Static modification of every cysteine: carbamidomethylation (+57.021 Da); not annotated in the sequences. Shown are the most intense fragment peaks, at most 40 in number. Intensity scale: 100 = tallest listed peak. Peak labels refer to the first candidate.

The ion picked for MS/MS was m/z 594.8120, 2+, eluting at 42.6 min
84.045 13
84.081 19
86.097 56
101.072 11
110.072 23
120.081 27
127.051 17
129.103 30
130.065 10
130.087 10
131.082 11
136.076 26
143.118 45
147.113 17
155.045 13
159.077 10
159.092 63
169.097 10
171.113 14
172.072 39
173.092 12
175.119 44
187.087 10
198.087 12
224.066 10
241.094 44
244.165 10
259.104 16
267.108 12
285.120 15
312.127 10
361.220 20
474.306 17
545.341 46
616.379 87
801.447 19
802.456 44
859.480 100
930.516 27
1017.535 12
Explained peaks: 859.480 = y8, 616.379 = y6, 159.092 = Imm-W, 86.097 = Imm-L/I, 545.341 = y5, 175.119 = y1, 241.094 = b3-18, 802.456 = y7, 172.072 = b2, 930.516 = y9, 361.220 = y3, 474.306 = y4, 259.104 = b3, 155.045 = b2-17, 131.082 = SA-28 internal, 159.077 = SA internal, 312.127 = b4-18
What it could be:
1) GNSAGWAALSVR | almost certain
Backbone bonds with an ion: 9 of 11
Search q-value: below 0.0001
From protein: Probable allantoicase (alc, A0ABY6IEF8)
Protein's organism: Streptomyces peucetius
Measured neutral mass: 1187.609 Da
Residues whose order the peaks leave open: G1-N2, S10-V11

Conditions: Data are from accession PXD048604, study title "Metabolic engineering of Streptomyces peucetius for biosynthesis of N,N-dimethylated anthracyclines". Taxonomy: Streptomyces peucetius subsp. caesius. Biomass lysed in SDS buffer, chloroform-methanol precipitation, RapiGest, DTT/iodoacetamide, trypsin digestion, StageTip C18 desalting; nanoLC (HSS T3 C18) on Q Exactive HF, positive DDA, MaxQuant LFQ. Enzymatic digestion was performed using trypsin. MS instrument: Q Exactive HF | fragmentation: HCD.